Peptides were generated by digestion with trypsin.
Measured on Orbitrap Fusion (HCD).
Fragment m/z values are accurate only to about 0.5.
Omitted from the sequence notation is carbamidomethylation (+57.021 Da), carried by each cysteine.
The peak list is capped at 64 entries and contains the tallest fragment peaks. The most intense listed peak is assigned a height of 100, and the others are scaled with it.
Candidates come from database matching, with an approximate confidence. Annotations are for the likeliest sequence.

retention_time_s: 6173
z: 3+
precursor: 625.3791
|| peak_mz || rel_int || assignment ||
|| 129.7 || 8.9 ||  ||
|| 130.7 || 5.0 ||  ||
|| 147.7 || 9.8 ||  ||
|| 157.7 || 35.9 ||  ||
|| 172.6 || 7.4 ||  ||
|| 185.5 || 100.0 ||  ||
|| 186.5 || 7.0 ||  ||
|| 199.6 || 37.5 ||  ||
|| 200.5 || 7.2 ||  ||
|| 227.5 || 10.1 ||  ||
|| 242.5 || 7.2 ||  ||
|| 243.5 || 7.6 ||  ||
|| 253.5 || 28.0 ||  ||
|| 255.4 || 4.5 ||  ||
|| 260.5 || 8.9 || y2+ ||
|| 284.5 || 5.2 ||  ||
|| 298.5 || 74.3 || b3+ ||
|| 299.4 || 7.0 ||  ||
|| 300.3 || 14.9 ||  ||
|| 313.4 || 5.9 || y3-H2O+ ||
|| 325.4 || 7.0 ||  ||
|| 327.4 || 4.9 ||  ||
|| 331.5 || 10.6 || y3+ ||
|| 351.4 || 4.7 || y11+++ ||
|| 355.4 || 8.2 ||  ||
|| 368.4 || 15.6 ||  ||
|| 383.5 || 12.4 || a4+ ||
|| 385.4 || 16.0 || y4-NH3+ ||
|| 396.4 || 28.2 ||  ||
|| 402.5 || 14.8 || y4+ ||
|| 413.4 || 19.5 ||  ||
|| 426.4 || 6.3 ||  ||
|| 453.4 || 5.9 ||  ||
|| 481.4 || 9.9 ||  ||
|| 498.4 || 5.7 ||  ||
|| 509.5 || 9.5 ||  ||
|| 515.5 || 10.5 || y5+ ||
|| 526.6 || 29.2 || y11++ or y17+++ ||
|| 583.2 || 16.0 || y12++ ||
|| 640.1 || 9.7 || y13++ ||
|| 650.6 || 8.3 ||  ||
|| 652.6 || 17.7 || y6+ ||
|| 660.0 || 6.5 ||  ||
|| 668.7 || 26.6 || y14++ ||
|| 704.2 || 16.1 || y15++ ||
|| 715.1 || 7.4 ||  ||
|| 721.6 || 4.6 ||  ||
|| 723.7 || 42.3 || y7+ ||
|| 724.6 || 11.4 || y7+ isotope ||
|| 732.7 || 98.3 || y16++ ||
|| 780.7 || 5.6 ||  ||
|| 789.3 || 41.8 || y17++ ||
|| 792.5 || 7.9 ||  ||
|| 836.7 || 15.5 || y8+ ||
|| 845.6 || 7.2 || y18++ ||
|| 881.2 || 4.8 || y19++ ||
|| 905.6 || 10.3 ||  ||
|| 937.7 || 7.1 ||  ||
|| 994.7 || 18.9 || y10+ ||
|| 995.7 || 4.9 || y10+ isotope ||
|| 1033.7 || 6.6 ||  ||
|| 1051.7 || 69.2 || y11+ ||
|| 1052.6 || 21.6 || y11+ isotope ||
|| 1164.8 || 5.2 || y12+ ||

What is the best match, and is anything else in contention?
IALIGAGNIGGTLAHLAALK
Match confidence: 0.99
Other contenders: nothing close

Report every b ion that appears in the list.
b3.

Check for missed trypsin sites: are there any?
None present.